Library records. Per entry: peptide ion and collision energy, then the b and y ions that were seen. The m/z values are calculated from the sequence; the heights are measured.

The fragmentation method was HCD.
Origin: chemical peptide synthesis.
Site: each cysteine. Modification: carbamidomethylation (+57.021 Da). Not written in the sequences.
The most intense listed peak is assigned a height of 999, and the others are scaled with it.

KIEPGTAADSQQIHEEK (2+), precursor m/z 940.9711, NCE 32
242.19 63 b(2)+
276.16 67 y(2)+
371.23 544 b(3)+
405.20 194 y(3)+
542.26 494 y(4)+
655.34 123 y(5)+
697.39 102 b(7)+
738.88 84 b(14)++
755.86 504 y(14)++
768.43 67 b(8)+
783.40 71 y(6)+
803.40 147 b(15)++
820.38 135 y(15)++
867.92 137 b(16)++
876.92 94 y(16)++
883.45 110 b(9)+
998.49 294 y(8)+
1098.54 74 b(11)+
1113.52 221 y(9)+
1184.55 266 y(10)+
1226.60 82 b(12)+
1255.59 197 y(11)+
1339.69 194 b(13)+
1413.66 96 y(13)+
1510.71 999 y(14)+
1639.76 73 y(15)+

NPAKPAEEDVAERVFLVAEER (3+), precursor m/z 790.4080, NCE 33
175.12 97 y(1)+
212.10 213 b(2)+
283.14 156 b(3)+
304.16 110 y(2)+
411.24 36 b(4)+
504.24 19 y(4)+
709.39 98 y(12)++
766.91 40 y(13)++
831.43 39 y(14)++
895.95 24 y(15)++
931.47 59 y(16)++
979.99 999 y(17)++
1044.04 97 y(18)++
1079.56 46 y(19)++

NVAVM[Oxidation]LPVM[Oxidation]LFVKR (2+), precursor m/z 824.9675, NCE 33
175.12 315 y(1)+
214.12 553 b(2)+
285.16 795 b(3)+
384.22 181 b(4)+
503.30 140 y(8)++
633.36 160 y(10)++
682.89 189 y(11)++
1005.59 999 y(8)+
1118.68 263 y(9)+
1265.71 281 y(10)+
1435.82 132 y(12)+